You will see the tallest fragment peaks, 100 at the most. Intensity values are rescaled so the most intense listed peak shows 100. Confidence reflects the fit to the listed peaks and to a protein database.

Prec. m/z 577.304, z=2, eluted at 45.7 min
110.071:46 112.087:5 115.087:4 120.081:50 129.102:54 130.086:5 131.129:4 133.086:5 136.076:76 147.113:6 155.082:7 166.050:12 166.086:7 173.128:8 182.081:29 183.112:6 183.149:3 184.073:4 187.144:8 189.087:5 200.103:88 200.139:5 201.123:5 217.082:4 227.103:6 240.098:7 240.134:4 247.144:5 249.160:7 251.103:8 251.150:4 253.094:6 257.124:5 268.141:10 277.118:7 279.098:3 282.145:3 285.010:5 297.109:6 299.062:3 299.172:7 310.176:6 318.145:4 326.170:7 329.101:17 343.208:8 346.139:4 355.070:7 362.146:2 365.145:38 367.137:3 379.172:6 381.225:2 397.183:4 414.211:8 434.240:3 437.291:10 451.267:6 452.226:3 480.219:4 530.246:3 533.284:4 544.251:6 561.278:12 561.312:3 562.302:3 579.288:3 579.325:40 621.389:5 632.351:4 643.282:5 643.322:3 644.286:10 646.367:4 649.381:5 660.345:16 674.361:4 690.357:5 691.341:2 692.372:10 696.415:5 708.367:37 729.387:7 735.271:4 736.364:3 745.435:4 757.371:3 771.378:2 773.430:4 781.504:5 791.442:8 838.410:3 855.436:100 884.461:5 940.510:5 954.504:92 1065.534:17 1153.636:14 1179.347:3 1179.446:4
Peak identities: y1+ +Y = 182.081, y3+ +RI = 451.267, y4+ +Q = 579.325, y5+ +E = 708.367, y6+ +F = 855.436, y7+ +V = 954.504, b2+ +AQ = 200.103, b3+ +V = 299.172, y3-NH3+ = 434.240, y4-H2O+ = 561.312, y4-NH3+ = 562.302, y5-H2O+ = 690.357, y5-NH3+ = 691.341, y6-NH3+ = 838.410, y8-NH3+ = 1065.534, b3-NH3+ = 282.145, int. VF = 247.144, int. FE = 277.118, int. EQR = 414.211, int. FEQR = 561.278, immonium R-NH3 = 112.087, immonium F = 120.081, immonium Y = 136.076
Proposed peptide: AQVFEQRIY (prob. 0.99)
Modified residues: none
Backbone bonds with an ion: 6 of 8
Source protein: Nucleus accumbens-associated protein 2 (NACC2, Q96BF6)
Protein positions: 488-496
Measured neutral mass: 1152.593 Da
Order taken from the database: A1-Q2, R7-I8

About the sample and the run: Origin (species): Homo sapiens. The sample: material: lung tumor tissue; clinical group: non-small cell lung carcinoma; extract: MHC class I immunoprecipitation (W6/32), eluted peptides. The samples were not digested with a protease. The mass spectrometer used for acquisition was orbitrap.